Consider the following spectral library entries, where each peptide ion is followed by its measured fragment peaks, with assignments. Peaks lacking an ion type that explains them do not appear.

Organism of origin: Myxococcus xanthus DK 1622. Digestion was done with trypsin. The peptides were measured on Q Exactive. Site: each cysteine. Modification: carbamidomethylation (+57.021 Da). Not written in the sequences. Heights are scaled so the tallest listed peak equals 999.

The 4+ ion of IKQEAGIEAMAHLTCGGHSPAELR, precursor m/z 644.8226
242.1862 401 b2
258.1083 251 internal EAG
288.2031 539 y2
370.2454 232 b3
585.3356 999 y5
592.7756 182 y11^2
616.5526 194 y23^4
640.3194 229 b12^2
649.3164 199 y12^2
672.3679 579 y6
717.8505 359 y13^2
753.3674 316 y14^2
818.8870 233 y15^2
854.4033 296 y16^2
918.9237 325 y17^2
1039.5007 200 y20^2
1083.4939 165 y10
1184.5447 241 y11
Reliability: very high, 99%

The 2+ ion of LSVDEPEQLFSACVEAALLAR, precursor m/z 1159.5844
175.1185 116 y1
201.1242 129 b2
227.1036 137 internal EP
245.0768 98 internal DE
355.1604 395 internal PEQ
359.2402 108 y3
415.2224 107 b4
468.2448 107 internal PEQL
614.3986 114 y6
743.4310 118 y7
887.9781 108 y16^2
1002.5396 479 y9
1073.5747 356 y10
1307.6781 999 y12
1420.7676 539 y13
1548.8016 106 y14
1774.9163 834 y16
Reliability: very high, 99%

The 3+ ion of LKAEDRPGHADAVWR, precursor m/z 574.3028
175.1192 200 y1
225.1596 42 b2-17
242.1856 150 b2
329.1816 57 internal KAE
344.1711 42 y2-17
472.2148 48 internal AEDR
531.3068 176 y4
536.6050 130 y14^3
582.8066 149 y10^2
640.3188 138 y11^2
646.3297 40 y5
696.3301 23 y12-17^2
704.8394 127 y12^2
717.3702 74 y6
731.8450 49 y13-17^2
740.3575 999 y13^2
804.4055 118 y14^2
1008.5013 92 y9
Reliability: very high, 99%

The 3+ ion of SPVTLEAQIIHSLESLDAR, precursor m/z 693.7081
157.0971 325 a2
169.1337 228 internal PV-28
175.1192 168 y1
183.1128 44 internal VT-18
185.0921 422 b2
187.1440 146 internal TL-28
197.1285 152 internal PV
200.1029 59 internal AQ
201.1235 149 internal VT
215.1387 153 internal TL
229.1171 39 internal LD
243.1343 43 internal LE
246.1562 999 y2
266.1480 50 b3-18
284.1606 174 b3
298.1758 51 internal PVT
311.1352 40 internal EAQ-18
329.1461 43 internal EAQ
344.1832 49 internal TLE
361.1829 109 y3
367.1961 97 b4-18
385.2074 104 b4
442.2292 120 internal LEAQ
480.2830 47 b5-18
514.2641 122 y9^2
561.2959 47 y5
690.3351 37 y6
726.8989 56 y13^2
791.4166 124 y14^2
803.4287 56 y7
847.9536 116 y15^2
848.4585 151 y15^2 13C
889.4732 53 y16-18^2
890.4586 265 y8
898.4789 237 y16^2
948.0203 48 y17^2
1027.5173 288 y9
1140.5999 171 y10
1452.7944 36 y13
Reliability: very high, 99%

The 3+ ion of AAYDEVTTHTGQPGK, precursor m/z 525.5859
110.0716 61 immonium H
115.0869 500 a2
129.1024 150 y1-18
130.0867 48 y1-17
136.0757 999 immonium Y
143.0816 245 b2
147.1129 113 y1
183.1127 29 internal VT-18
186.1230 26 y2-18
187.1074 25 y2-17
201.1234 63 internal VT
204.1342 95 y2
207.1128 151 internal AY-28
217.0820 49 internal DE-28
235.1077 29 internal AY
239.1128 24 internal TH
245.0769 187 internal DE
251.1025 81 internal YD-28
279.0971 203 internal YD
283.1765 40 y3-18
301.1867 488 y3
344.1441 45 internal DEV
350.1349 27 internal AYD
353.6850 28 y7-18^2
362.6887 36 y7^2
408.1397 131 internal YDE
413.2150 49 y8^2
424.1915 31 internal HTGQ
454.7343 28 y9-18^2
463.7390 95 y9^2
486.2685 63 y5
513.2750 68 y10^2
568.7872 69 y11-18^2
577.7922 89 y11^2
587.3137 111 y6
626.2950 96 y12-18^2
635.3065 175 y12^2
707.3488 15 y7-17
708.3317 30 y13-17^2
716.8381 79 y13^2
724.3746 105 y7
825.4205 100 y8
909.4418 27 y9-17
926.4686 204 y9
1025.5304 49 y10
Reliability: very high, 99%

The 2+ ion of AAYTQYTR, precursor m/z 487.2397
74.0610 33 immonium T
84.0452 59 immonium Q-17
101.0716 70 immonium Q
112.0874 16 immonium R-17
115.0870 292 a2
136.0759 999 immonium Y
143.0816 179 b2
158.0928 25 y1-17
175.1190 209 y1
230.1148 20 internal TQ
237.1239 91 internal YT-28
265.1184 24 internal YT
276.1667 32 y2
407.1951 29 b4
439.2288 123 y3
550.2648 30 y4-17
567.2888 191 y4
668.3359 351 y5
813.3870 58 y6-18
831.3997 213 y6
902.4355 27 y7
Reliability: very high, 99%